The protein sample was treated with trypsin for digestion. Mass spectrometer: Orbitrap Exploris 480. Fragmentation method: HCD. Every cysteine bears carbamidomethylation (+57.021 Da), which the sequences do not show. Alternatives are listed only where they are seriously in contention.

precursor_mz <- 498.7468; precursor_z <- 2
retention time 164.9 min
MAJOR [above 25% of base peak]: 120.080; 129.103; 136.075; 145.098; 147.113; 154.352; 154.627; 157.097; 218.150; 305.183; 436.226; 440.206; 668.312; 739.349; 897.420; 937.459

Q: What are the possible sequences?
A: VGTATMMSAK (secure)

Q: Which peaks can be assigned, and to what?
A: 147.113 = y(1), 218.150 = y(2), 305.183 = y(3), 436.226 = y(4), 668.312 = y(6), 739.349 = y(7), 897.420 = y(9), 157.097 = b(2), 440.206 = y(9)-18(2+), 129.103 = a(2)

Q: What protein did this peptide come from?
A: sn-glycerol-3-phosphate-binding periplasmic protein UgpB (ugpB, Q1LLP2), residues 91 to 100.